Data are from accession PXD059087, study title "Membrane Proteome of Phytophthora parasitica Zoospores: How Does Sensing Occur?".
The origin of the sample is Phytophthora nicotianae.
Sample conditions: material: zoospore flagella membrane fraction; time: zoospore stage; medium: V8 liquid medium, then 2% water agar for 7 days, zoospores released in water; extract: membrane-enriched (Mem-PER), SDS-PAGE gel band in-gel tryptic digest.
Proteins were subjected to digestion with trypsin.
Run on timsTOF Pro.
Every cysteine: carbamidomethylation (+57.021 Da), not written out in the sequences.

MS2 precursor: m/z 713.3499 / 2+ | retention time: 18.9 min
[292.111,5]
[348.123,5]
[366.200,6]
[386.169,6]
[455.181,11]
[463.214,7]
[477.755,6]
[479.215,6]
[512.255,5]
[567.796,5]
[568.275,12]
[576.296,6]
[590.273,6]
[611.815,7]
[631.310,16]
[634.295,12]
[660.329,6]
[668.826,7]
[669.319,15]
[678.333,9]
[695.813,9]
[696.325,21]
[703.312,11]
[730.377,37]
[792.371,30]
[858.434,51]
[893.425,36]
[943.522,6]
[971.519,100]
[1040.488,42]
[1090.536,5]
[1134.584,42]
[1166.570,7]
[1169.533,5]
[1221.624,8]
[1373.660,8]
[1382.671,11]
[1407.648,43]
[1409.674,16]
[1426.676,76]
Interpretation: KADGSATVQLYSDA
Conf.: confident
Could also be: none
Modifications: none
Elemental formula: C60H96N16O24
Theoretical neutral mass: 1424.6783 Da
Error: +4.8 ppm
Explained intensity: 45%
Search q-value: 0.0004
Measured neutral mass: 1424.685 Da
Cleavage: one end was not made by the enzyme
Order not shown by the fragments: K1-T7
Interpreted peaks:
m/z 971.519: b10
m/z 858.434: b9
m/z 1134.584: b11
m/z 730.377: b8
m/z 696.325: y6
m/z 631.310: b7
m/z 455.181: y4
m/z 1221.624: b12
m/z 668.826: b13++
m/z 479.215: internal-LYSD
m/z 477.755: b10-NH3++
m/z 943.522: a10
m/z 512.255: b6-H2O
m/z 567.796: b11++
m/z 292.111: y3